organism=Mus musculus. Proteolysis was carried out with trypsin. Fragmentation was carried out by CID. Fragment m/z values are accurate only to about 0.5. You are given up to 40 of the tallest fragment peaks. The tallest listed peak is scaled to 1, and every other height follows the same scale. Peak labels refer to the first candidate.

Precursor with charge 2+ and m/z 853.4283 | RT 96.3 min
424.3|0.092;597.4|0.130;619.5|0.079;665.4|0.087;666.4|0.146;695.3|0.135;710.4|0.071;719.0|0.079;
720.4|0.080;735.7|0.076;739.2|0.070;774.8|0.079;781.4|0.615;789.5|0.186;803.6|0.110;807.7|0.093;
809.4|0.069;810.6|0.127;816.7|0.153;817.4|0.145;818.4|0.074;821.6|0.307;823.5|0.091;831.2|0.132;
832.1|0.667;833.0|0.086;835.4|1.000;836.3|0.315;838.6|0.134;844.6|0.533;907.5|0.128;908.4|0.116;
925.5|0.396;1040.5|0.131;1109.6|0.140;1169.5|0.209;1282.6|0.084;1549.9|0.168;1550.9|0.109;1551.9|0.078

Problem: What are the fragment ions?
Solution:
424.3  b2
597.4  y4
619.5  b9 2+
666.4  b4
710.4  y11 2+
781.4  b5
844.6  precursor-H2O 2+
907.5  y7-H2O
925.5  y7
1040.5  y8
1109.6  b8
1169.5  y9
1282.6  y10

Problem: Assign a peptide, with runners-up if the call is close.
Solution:
1) [TMT6plex]-GHIEDQAEQFFR, near certain